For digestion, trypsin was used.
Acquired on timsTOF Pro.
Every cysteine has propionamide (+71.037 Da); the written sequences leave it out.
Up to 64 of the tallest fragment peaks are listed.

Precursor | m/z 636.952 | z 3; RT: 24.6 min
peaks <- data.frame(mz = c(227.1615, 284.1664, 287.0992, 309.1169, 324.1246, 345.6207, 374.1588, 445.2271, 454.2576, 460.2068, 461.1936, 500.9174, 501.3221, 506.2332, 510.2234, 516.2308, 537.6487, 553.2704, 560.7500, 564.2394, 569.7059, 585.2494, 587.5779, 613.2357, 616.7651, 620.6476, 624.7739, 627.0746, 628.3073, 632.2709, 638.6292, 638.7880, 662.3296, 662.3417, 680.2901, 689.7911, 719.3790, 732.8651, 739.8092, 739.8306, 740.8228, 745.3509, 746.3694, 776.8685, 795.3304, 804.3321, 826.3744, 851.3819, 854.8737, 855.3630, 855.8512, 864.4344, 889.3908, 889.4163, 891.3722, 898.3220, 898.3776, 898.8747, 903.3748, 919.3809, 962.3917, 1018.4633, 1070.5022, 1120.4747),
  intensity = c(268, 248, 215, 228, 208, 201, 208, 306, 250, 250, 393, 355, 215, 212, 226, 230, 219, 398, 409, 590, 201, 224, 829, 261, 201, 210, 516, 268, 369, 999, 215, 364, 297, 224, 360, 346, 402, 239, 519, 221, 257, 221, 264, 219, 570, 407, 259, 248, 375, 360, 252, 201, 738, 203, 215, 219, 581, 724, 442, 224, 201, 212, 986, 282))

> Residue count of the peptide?
Number of residues: 16.

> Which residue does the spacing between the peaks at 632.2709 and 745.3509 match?
Spacing 113.0800 -> leucine or isoleucine (L/I), residue mass 113.0841.

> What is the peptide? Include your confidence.
ISTETEETEGSLHCCK (0.99)

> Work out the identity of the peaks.
624.7739 y(10)^2 | 632.2709 y(4) | 680.2901 y(11)-H2O^2 | 739.8092 y(12)^2 | 745.3509 y(5) | 795.3304 y(13)-H2O^2 | 804.3321 y(13)^2 | 854.8737 y(14)^2 | 889.3908 y(7) | 898.3776 y(15)^2 | 898.8747 y(15)^2 M+1 | 1018.4633 y(8)

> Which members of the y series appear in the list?
y4, y5, y7, y8, y10, y12, y13, y14 and y15.

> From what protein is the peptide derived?
Ubiquitin carboxyl-terminal hydrolase 15 (USP15, Q9Y4E8), residues 620 to 635.

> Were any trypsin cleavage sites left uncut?
Count: 0.

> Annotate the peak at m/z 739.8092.
mz=739.8092; ion=y(12)^2; description=the last 12 residues (TEETEGSLHCCK), charge 2+